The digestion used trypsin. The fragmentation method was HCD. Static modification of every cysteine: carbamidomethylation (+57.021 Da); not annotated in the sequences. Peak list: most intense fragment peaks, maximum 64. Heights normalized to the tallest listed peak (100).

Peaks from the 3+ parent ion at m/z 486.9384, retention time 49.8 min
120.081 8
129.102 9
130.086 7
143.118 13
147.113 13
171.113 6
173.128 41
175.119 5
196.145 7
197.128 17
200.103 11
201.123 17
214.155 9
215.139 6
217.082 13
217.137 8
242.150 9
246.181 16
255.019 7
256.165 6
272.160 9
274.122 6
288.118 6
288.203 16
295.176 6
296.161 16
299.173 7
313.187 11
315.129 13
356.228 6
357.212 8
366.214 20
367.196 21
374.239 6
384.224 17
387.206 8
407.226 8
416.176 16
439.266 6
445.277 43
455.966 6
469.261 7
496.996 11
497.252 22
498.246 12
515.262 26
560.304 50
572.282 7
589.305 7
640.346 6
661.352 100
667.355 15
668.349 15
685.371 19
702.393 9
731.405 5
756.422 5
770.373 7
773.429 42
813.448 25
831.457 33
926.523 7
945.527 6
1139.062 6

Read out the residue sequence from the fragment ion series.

From precursor m/z 486.9384 and charge 3+, the neutral mass comes to 1457.793 Da.

y series read C-terminus first; origin at water plus a proton (19.018):
y1 147.113: +128.095 = K
y2 246.181: +99.068 = V
y3 374.239: +128.058 = Q
y4 445.277: +71.038 = A
y5 560.304: +115.027 = D
y6 661.352: +101.048 = T
y8 831.457: +170.105 = perhaps A + V, or G + L/I (order unknown)
The whole peptide (MH+) lies 627.34 above the last y ion, matching a gap that this step does not resolve

The b series is read from the N-terminus and starts from a proton (1.007):
b2 242.150: +241.143 = perhaps L/I + Q (order unknown)
b3 313.187: +71.037 = A
b4 384.224: +71.037 = A
b5 515.262: +131.038 = M
b7 685.371: +170.109 = perhaps A + V, or G + L/I (order unknown)

b 515.262 plus y 831.457 differs from the neutral mass plus two protons by 113.09 = L/I
b 685.371 plus y 831.457 differs from the neutral mass plus two protons by 57.02 = G
b 685.371 plus y 661.352 differs from the neutral mass plus two protons by 113.08 = L/I

Combined: {241.143}AAMLGLTDAQVK. These steps give only the mass of each gap. Any L could be I.

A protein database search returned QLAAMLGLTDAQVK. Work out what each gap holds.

241.143: QL, 241.143 by calculation
Calculated mass 1457.791 Da; observed 1457.793 Da.

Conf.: 0.99
Explained peaks: 147.11 = y1 +K, 246.18 = y2 +V, 374.24 = y3 +Q, 445.28 = y4 +A, 560.30 = y5 +D, 661.35 = y6 +T, 831.46 = y8 +GL, 242.15 = b2 +QL, 313.19 = b3 +A, 384.22 = b4 +A, 515.26 = b5 +M, 685.37 = b7 +LG, 129.10 = y1-H2O, 130.09 = y1-NH3, 356.23 = y3-H2O, 357.21 = y3-NH3, 756.42 = y7-H2O, 813.45 = y8-H2O, 407.23 = y8-H2O²⁺, 926.52 = y9-H2O, 295.18 = b3-H2O, 296.16 = b3-NH3, 366.21 = b4-H2O, 367.20 = b4-NH3, 497.25 = b5-H2O, 667.36 = b7-H2O, 668.35 = b7-NH3, 214.16 = a2, 143.12 = internal LG-CO, 171.11 = internal LG, 197.13 = internal LT-H2O, 200.10 = internal AQ, 215.14 = internal LT, 217.08 = internal TD, 256.17 = internal LAA, 272.16 = internal GLT, 274.12 = internal AAM, 288.12 = internal TDA, 299.17 = internal AQV, 315.13 = internal DAQ, 387.21 = internal LAAM, 416.18 = internal TDAQ